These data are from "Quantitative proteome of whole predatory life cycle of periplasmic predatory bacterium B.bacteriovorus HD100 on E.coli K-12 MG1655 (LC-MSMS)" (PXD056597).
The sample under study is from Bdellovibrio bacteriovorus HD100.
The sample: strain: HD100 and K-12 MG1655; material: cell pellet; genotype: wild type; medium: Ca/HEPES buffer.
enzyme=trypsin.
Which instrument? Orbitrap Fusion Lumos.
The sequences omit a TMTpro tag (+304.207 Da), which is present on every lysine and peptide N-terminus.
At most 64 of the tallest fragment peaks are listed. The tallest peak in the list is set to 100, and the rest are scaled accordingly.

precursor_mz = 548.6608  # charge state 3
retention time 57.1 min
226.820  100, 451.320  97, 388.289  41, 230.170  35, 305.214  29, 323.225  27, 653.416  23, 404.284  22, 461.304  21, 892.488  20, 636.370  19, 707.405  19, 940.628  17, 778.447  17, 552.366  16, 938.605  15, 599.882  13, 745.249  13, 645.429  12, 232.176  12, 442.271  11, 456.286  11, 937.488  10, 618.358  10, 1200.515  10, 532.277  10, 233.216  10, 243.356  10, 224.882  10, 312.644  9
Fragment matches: 305.214 whole tag | 404.284 b1 | 451.320 y1 | 552.366 y2 | 618.358 b3-H2O | 636.370 b3 | 653.416 y3 | 707.405 b4 | 778.447 b5 | 892.488 b6
Shortlist:
- VMTAANVTTK [99%]
Formula: C59[13C]14H128N14[15N]4O21S
Calculated mass: 1642.9573 Da
Mass error: +2.0 ppm
Explained intensity: 41%
Bonds covered: 8 of 9
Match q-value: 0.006
Source protein: Uncharacterized protein (Bd3040, Q6MIV6)
Protein positions: 212-221